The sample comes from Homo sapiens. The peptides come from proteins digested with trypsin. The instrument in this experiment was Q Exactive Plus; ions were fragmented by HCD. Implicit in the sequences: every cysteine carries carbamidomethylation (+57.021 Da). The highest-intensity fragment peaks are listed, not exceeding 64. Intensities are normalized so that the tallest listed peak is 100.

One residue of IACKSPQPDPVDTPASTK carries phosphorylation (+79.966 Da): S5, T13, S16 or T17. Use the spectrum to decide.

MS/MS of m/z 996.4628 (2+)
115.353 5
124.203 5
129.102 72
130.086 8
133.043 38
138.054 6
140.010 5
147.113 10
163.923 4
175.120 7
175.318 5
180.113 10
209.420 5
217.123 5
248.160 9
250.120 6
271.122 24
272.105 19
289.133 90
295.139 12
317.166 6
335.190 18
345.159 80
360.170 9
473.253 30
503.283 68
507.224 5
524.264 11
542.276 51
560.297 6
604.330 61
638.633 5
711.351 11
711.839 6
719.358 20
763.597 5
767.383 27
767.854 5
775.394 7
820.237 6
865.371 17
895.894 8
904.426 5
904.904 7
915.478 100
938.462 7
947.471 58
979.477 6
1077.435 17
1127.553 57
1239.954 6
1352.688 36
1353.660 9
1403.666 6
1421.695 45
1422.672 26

So it is S5: IACKS(ph)PQPDPVDTPASTK. Modification at S5 explains y6 at 604.330, y9 at 915.478 and y11 at 1127.553; modification at T13 does not. When tested against y5 at 503.283, y6 at 604.330 and y9 at 915.478, the placement at S5 holds and the placement at S16 does not. Judged by y5 at 503.283, y6 at 604.330 and y9 at 915.478, the fit is to S5 and not to T17.

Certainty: near certain, 99%
What each peak is:
147.113  y1
248.160  y2
335.190  y3
503.283  y5
604.330  y6
719.358  y7
915.478  y9
1127.553  y11
345.159  b3
473.253  b4
865.371  b7
1077.435  b9
129.102  y1-H2O
130.086  y1-NH3
1421.695  y14-H3PO4
711.351  y14-H3PO4++
775.394  y15-H3PO4++
895.894  y16-NH3++
542.276  b5-H3PO4
767.383  b7-H3PO4
979.477  b9-H3PO4
317.166  a3
947.471  prec-H3PO4++
289.133  internal-CK
360.170  internal-ACK
133.043  imm(C(cam))